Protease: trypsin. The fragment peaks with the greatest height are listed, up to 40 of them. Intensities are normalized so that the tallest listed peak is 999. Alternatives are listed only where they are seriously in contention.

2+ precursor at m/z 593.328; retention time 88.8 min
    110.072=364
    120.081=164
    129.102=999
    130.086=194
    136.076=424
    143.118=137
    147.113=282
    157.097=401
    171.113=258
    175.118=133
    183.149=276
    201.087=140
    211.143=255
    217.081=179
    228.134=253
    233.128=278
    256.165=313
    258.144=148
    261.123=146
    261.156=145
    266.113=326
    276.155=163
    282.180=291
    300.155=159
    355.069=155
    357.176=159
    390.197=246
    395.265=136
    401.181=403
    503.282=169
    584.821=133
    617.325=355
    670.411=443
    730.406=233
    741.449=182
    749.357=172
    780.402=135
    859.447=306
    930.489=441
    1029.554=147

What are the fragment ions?
y1 +K 147.113 | y2 +E 276.155 | y3 +N 390.197 | y4 +L 503.282 | y5 +N 617.325 | y6 +I 730.406 | y7 +E 859.447 | y8 +A 930.489 | y9 +V 1029.554 | b2 +GV 157.097 | b3 +V 256.165 | y1-NH3 130.086 | y2-H2O 258.144 | a2 129.102 | internal-VA-CO 143.118 | internal-VA 171.113 | internal-AE 201.087 | internal-IN 228.134 | internal-VAE 300.155 | internal-EIN 357.176

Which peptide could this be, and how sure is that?
GVVAEINLNEK
ID confidence: 0.99

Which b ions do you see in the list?
b2 and b3.

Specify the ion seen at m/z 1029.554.
That's y9 at m/z 1029.554, in other words the last 9 residues (VAEINLNEK), charge 1+.